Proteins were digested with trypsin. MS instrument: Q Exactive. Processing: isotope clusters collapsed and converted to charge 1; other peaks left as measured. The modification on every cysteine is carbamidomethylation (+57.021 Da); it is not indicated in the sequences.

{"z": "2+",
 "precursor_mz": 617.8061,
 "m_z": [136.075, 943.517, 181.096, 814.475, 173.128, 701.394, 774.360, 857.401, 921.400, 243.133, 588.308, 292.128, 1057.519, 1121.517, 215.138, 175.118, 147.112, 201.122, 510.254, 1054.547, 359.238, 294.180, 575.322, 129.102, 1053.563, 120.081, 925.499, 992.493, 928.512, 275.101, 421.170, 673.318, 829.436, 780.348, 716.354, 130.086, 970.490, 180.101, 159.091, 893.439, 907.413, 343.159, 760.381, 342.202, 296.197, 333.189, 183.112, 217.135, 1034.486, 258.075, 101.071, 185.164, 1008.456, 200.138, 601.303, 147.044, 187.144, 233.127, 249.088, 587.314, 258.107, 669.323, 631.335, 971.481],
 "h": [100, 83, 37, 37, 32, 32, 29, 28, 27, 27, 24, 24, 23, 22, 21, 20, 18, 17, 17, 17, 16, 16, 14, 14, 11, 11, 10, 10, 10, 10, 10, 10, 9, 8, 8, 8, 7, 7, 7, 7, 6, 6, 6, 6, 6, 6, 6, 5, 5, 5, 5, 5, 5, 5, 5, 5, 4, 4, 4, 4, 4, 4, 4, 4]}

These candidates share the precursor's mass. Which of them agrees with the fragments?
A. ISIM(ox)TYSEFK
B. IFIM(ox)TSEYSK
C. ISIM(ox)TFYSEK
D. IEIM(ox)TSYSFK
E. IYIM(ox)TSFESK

Answer: A, ISIM(ox)TYSEFK.

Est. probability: 0.99
Labelled peaks: 136.08 -> imm Y, 173.13 -> a2, 774.36 -> y6, 857.40 -> y7-CH4SO, 921.40 -> y7, 1057.52 -> y9-CH4SO, 1121.52 -> y9, 147.11 -> y1, 201.12 -> b2, 510.25 -> y4, 294.18 -> y2, 129.10 -> y1-H2O, 120.08 -> imm F, 673.32 -> y5, 130.09 -> y1-NH3, 970.49 -> y8-CH4SO, 296.20 -> b3-H2O, 183.11 -> b2-H2O, 1034.49 -> y8